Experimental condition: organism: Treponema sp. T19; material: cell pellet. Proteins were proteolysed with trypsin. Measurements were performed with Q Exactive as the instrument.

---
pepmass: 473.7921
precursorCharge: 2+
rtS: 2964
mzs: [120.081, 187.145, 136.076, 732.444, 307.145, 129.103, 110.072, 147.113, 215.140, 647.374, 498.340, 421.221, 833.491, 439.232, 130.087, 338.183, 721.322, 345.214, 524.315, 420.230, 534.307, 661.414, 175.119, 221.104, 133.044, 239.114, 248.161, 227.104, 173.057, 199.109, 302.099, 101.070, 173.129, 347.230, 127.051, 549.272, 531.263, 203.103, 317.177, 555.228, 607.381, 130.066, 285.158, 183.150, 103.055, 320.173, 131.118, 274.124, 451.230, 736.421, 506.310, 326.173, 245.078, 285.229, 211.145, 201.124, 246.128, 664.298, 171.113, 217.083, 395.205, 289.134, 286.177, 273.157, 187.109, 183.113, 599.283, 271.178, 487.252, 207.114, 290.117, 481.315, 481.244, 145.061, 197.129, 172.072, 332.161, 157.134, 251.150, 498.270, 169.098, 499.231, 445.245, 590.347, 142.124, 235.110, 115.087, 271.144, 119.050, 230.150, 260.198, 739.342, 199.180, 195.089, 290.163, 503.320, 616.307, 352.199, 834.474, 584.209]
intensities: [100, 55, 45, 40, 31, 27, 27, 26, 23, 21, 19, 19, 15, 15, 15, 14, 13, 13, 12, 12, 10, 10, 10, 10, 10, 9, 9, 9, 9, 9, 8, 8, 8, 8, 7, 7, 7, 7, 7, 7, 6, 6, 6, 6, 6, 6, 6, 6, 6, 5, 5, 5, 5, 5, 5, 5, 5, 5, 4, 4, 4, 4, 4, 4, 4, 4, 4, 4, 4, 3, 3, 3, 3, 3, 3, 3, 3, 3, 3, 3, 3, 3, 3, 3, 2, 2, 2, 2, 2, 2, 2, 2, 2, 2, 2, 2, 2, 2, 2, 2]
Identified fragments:
| m/z | ion |
|---|---|
| 175.119 | y1 +R |
| 498.340 | y4 +PIL |
| 732.444 | y6 +AY |
| 215.140 | b2 +TL |
| 286.177 | b3 +A |
| 271.178 | y2-17 |
| 481.315 | y4-17 |
| 197.129 | b2-18 |
| 187.145 | a2 |
| 332.161 | int(AYP) |
| 445.245 | int(LAYP) |
| 136.076 | imm(Y) |
Match: TLAYPILR
Certainty: 0.80
Runners-up: other (prob. 0.20)
Likely co-fragmented peptide: SLHTLFGDELC[Carbamidomethyl]K/3 at m/z 473.90, with y1 147.113, b2 201.124, y2 307.145, b3 338.183, y3 420.230, b4 439.232, y4 549.272, y5 664.298, y6 721.322